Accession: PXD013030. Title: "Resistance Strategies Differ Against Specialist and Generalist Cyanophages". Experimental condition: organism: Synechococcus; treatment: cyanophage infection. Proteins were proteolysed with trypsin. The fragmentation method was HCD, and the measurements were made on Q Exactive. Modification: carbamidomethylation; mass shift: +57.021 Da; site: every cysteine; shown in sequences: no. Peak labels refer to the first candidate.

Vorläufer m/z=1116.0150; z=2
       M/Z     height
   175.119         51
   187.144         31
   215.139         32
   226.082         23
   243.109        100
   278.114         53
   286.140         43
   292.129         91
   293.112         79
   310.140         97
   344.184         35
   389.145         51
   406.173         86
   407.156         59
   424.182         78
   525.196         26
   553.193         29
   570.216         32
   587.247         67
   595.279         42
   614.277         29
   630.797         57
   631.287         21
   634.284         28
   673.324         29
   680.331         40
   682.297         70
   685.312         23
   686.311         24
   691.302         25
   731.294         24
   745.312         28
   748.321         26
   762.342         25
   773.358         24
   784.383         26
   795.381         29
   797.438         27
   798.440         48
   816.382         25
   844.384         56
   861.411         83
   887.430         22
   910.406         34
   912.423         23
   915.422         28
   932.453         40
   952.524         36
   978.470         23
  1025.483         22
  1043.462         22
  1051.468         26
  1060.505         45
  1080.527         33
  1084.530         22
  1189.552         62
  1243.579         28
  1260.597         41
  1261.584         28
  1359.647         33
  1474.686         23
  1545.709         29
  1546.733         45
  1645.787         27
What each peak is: 243.11 [int AGN], 286.14 [int AVD], 292.13 [y2-H2O], 293.11 [y2-NH3], 310.14 [y2], 406.17 [y3-H2O], 407.16 [y3-NH3], 424.18 [y3], 570.22 [y4-NH3], 587.25 [y4], 634.28 [b6], 686.31 [y5], 745.31 [b7-NH3], 762.34 [b7], 844.38 [b8-NH3], 861.41 [b8], 915.42 [b9-NH3], 932.45 [b9], 1060.51 [b10], 1189.55 [b11], 1260.60 [b12], 1359.65 [b13], 1474.69 [b14], 1545.71 [b15]
Match: LAGNYDQVAQEAVDAVYNQY [0.99]
PTMs: none
Calculated mass: 2230.0178 Da
Error: -1.1 ppm
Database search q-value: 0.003
Observed mass: 2230.015 Da